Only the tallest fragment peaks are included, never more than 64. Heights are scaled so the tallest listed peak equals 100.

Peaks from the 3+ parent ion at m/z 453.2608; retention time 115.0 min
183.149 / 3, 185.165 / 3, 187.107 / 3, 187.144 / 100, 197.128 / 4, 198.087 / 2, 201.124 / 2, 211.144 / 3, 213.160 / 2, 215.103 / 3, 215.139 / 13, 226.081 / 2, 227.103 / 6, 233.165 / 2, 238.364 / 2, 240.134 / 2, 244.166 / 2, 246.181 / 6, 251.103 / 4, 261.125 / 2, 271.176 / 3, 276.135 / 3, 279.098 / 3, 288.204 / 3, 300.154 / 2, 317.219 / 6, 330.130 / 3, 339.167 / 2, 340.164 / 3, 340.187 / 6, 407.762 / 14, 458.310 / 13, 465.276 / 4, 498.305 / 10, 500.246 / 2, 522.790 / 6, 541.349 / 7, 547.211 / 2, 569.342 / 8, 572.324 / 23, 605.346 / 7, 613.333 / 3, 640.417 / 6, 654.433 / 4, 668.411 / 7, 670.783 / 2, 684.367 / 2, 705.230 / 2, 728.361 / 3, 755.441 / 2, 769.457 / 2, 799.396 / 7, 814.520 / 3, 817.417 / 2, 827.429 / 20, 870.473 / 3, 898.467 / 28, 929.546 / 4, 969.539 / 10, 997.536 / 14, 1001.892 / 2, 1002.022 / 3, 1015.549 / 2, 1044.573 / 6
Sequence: TIVDDIRIDAVK, probability 99%
Modifications: none
Calculated mass: 1356.7613 Da
Mass error: -0.5 ppm
Bonds covered: 6 of 11
Taxon: Chlorobaculum tepidum
Residues whose order the peaks leave open: T1-I2, I6-D9, V11-K12
What each peak is: 246.181: y2 +VK; 317.219: y3 +A; 814.520: y7; 407.762: y7^2; 929.546: y8 +D; 465.276: y8^2; 1044.573: y9 +D; 522.790: y9^2; 572.324: y10^2 +V; 215.139: b2 +TI; 197.128: b2-H2O; 187.144: a2; 185.165: int(IV-CO); 187.107: int(VD-CO); 213.160: int(IV); 215.103: int(VD); 300.154: int(IDA); 330.130: int(VDD); 498.305: int(DIRI); 500.246: int(DDIR)

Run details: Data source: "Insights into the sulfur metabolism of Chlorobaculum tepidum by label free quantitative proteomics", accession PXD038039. Source organism: Chlorobaculum tepidum TLS. The sample: material: whole cell lysate; time: 40 hours post incubation. Digest: trypsin. Acquired with HCD fragmentation.